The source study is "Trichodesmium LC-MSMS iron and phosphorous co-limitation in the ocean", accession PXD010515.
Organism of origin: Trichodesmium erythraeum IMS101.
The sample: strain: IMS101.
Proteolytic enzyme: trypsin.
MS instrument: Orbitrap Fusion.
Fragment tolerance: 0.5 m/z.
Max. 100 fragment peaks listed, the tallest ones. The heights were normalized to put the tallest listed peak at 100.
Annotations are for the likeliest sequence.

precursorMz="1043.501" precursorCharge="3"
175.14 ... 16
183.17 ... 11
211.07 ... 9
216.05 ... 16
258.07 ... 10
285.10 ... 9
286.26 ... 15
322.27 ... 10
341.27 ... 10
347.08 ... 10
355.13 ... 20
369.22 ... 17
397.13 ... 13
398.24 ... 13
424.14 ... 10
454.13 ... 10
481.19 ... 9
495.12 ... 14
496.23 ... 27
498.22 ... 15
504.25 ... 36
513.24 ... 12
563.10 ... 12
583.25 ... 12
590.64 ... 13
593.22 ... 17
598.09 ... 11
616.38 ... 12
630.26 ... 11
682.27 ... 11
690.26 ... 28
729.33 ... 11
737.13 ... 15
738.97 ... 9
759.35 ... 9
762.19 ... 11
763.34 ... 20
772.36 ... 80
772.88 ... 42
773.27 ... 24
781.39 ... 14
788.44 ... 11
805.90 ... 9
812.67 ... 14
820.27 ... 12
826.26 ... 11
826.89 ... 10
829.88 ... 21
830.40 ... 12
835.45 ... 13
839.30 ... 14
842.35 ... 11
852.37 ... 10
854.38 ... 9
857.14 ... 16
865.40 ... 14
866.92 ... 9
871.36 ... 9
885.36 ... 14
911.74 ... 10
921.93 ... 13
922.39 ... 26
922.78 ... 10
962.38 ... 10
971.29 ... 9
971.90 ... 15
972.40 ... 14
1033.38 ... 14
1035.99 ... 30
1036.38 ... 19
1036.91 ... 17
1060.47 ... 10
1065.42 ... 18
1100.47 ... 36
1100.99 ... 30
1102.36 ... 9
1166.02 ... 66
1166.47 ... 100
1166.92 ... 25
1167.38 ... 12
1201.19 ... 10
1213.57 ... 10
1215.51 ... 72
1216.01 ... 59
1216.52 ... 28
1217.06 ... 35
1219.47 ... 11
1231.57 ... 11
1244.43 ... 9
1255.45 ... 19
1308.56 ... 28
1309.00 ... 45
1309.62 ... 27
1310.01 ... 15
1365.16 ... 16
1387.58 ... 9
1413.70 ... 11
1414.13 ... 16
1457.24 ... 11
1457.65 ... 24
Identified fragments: 175.14: y1; 216.05: b2; 285.10: b3-H2O; 496.23: b5-NH3; 504.25: y4; 513.24: b5; 682.27: b6-NH3; 690.26: y6; 772.36: y14^2; 781.39: b7-NH3; 829.88: y15^2; 865.40: y16^2; 921.93: y17^2; 971.90: y18^2 or y26^3; 1035.99: y19^2; 1100.47: y20^2; 1166.47: y21^2; 1215.51: y22^2; 1309.00: y23^2; 1365.16: y24^2; 1457.24: y26^2
Assignment: TNSPIWVMEEVIADASIPVDRDADEAER, 99%
Calculated mass: 3127.4768 Da
Matched intensity: 34%
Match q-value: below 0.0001
Order not fixed by the main ion series: T1-N2, S3-P4, E10-V11, A15-D22, A23-D24, E25-E27